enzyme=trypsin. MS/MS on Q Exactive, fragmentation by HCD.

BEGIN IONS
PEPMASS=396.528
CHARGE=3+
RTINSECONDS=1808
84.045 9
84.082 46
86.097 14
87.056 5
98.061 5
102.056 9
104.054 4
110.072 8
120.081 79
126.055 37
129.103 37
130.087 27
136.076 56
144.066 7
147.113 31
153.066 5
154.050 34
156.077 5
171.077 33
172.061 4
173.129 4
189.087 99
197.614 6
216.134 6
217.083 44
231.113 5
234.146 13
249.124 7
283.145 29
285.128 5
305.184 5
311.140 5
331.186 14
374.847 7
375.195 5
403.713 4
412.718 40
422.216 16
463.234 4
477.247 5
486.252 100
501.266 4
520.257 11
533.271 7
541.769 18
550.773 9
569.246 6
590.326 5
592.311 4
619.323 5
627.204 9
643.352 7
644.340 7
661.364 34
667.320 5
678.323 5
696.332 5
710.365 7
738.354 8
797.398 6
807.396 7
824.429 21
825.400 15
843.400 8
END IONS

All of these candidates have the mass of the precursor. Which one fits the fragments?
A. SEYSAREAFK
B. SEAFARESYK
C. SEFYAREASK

Chosen: C (SEFYAREASK). Totals of matched b and y ions: 4 for A, 4 for B and 11 for C.

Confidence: 0.99
Annotation: imm(E-H2O) (84.045), imm(K-NH3) (84.082), imm(E) (102.056), imm(F) (120.081), y1-H2O (129.103), y1-NH3 (130.087), imm(Y) (136.076), y1 (147.113), a2 (189.087), y2-H2O (216.134), b2 (217.083), y2 (234.146), int(FY-CO) (283.145), y3 (305.184), int(FY) (311.140), y6²⁺ (331.186), y7-H2O²⁺ (403.713), y7²⁺ (412.718), y8-H2O²⁺ (477.247), y8²⁺ (486.252), int(YARE) (520.257), y9-H2O²⁺ (541.769), y9²⁺ (550.773), y5 (590.326), y6-H2O (643.352), y6-NH3 (644.340), y6 (661.364), y7-NH3 (807.396), y7 (824.429)